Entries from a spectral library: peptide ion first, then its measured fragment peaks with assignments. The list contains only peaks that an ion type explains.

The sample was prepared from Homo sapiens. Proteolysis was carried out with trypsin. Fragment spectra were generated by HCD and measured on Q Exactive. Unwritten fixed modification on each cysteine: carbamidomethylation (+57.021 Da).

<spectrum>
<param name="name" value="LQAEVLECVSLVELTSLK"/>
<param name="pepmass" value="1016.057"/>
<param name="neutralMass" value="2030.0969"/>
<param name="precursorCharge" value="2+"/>
<mz>1789.958 1589.888 1490.803 1377.741 1248.688 1088.654 989.587 902.555 789.471 690.406 561.361 541.303 448.276 442.230 428.214 413.240 403.164 347.228 342.203 329.145 313.186 300.190 300.155 296.161 260.197 243.134 242.150 229.119 225.122 215.139 214.156 213.160 201.124 201.087 200.104 197.129 185.165 147.113</mz>
<h>10.2 13.6 38.0 36.6 22.1 14.4 29.2 4.8 15.2 26.2 27.6 10.4 14.7 32.6 13.1 14.2 4.8 13.4 11.6 13.6 39.4 4.6 31.2 12.0 10.7 12.8 100.0 13.4 21.2 6.1 4.7 4.8 13.2 26.7 5.4 5.5 5.9 17.7</h>
<assignment>"y16+" "y14+" "y13+" "y12+" "y11+" "y10+" "y9+" "y8+" "y7+" "y6+" "y5+" "b5+" "y4+" "b4+" "internal QAEV" "internal AEVL" "internal LEC" "y3+" "internal EVL" "internal QAE" "b3+" "internal VSL" "internal AEV" "b3-NH3+" "y2+" "internal LE" "b2+" "internal EV" "b2-NH3+" "internal LT" "a2+" "internal VL" "internal SL" "internal AE" "internal QA" "internal LT-H2O" "internal VL-CO" "y1+"</assignment>
</spectrum>
ID confidence: confident, 99%